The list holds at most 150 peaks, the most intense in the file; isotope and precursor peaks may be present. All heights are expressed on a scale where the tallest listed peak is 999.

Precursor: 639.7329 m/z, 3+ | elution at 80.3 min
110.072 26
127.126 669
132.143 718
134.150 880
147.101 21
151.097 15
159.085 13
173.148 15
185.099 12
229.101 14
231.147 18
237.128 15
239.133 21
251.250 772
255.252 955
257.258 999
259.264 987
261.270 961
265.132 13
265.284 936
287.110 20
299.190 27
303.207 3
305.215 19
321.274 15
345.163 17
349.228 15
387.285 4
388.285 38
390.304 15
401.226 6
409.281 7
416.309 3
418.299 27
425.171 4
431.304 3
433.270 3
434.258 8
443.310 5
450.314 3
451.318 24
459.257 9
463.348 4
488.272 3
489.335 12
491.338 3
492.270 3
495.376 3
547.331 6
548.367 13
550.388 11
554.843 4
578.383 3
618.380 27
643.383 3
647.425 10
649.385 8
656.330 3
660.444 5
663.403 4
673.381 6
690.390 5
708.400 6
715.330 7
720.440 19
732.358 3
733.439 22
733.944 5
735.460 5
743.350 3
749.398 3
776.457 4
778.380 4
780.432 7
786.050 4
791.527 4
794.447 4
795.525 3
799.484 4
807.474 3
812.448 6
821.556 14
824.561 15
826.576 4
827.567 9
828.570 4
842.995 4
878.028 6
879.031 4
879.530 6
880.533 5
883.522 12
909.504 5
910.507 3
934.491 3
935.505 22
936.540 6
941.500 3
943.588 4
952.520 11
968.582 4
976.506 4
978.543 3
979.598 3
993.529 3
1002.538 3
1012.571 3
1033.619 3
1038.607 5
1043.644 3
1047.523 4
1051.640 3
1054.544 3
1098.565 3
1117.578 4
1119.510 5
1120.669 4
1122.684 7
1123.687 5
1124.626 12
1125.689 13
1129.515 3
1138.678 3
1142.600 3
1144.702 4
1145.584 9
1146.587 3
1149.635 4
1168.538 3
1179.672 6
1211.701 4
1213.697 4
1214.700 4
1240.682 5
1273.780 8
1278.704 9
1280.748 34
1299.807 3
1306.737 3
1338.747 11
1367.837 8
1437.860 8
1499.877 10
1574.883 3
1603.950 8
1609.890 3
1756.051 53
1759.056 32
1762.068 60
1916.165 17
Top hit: [TMTpro]-LAETTDK[TMTpro]VK[TMTpro]
Estimated probability: 90%
PTMs: a TMTpro tag on the N-terminus, a TMTpro tag on K7 and a TMTpro tag on K9 | Calculated mass: 1916.1764 Da | Bond coverage: 6 of 8 | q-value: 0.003 | Order taken from the database: T4-D6
Matched peaks: 451.318 y1, 550.388 y2, 1299.807 y6, 1499.877 y8, 418.299 b1, 489.335 b2, 618.380 b3, 935.505 b6, 390.304 a1, 305.215 intact tag, 127.126 reporter ion, 132.143 reporter ion, 134.150 reporter ion

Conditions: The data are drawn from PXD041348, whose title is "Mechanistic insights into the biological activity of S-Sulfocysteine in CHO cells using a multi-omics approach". The sample material stems from Cricetulus griseus. Sample conditions: run type: fraction series; strain: CHO-K1 GS; material: cells; extract: tryptic peptides, high pH reversed-phase fraction; fraction: fraction 3. Peptides were produced with trypsin as the protease. Data were collected on timsTOF Pro.